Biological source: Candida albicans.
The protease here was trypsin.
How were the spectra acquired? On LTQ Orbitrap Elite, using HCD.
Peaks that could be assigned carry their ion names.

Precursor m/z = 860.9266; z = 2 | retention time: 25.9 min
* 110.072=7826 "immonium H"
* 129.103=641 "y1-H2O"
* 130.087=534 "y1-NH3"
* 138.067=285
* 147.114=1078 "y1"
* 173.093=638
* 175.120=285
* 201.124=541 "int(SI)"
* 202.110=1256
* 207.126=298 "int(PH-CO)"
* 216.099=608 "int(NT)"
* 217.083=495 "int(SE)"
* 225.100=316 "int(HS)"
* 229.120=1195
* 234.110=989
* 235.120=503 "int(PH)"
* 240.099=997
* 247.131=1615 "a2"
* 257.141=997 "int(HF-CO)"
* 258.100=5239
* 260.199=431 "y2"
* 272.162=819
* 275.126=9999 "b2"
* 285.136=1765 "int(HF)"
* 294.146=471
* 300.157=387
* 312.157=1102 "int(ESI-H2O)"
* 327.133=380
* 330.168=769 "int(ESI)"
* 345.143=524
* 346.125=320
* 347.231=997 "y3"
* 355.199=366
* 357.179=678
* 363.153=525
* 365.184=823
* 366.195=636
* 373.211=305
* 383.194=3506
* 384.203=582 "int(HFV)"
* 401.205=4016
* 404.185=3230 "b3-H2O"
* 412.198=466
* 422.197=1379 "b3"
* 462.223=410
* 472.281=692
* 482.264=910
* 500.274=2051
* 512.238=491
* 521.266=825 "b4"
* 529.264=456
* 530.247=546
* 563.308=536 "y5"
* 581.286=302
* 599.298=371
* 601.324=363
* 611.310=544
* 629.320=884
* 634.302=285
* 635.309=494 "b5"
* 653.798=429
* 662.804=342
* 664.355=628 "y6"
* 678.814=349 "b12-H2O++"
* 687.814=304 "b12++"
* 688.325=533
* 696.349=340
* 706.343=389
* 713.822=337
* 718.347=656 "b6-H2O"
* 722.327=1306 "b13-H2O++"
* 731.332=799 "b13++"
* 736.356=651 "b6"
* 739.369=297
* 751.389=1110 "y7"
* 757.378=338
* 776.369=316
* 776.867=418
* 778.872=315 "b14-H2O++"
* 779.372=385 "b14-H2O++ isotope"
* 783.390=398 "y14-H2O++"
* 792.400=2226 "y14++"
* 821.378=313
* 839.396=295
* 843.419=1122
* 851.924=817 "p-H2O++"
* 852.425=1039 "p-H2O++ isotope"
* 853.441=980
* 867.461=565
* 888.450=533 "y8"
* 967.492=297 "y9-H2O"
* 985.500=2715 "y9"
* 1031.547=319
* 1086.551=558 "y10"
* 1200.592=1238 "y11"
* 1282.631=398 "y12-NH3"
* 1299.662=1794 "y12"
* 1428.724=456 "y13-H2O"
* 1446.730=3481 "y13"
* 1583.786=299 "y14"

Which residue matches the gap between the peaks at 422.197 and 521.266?
The two peaks differ by 99.069; this matches valine (V), residue mass 99.068.

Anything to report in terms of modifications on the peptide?
No, nothing to report.

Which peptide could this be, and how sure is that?
HHFVNTPHSTSESIK
Reliability: almost certain

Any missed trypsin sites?
Count: 0.

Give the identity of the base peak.
The ion at m/z 275.126 is b2, corresponding to the first 2 residues (HH), charge 1+.